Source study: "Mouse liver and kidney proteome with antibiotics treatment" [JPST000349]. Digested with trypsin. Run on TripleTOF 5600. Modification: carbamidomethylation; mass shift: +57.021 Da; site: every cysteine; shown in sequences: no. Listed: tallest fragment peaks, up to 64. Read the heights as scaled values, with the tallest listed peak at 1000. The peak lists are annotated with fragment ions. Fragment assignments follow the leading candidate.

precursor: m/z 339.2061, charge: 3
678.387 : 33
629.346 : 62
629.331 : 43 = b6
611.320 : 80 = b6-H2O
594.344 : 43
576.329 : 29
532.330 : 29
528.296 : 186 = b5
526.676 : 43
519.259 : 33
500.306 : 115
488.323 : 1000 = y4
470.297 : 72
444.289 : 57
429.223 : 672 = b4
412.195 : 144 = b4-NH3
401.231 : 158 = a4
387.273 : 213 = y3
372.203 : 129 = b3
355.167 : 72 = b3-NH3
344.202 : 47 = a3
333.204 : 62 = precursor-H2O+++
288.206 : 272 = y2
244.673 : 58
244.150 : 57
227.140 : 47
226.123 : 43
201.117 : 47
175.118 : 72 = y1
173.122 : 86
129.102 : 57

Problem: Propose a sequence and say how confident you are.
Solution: RSQGVTVLR
Est. probability: 0.99

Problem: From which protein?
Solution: Alpha-methylacyl-CoA racemase (Amacr, O09174), residues 58 to 66.

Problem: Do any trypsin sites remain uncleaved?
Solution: Yes, 1; the enzyme did not cut after R1.

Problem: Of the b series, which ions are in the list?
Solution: b3, b4, b5 and b6.

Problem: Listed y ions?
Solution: y1, y2, y3 and y4.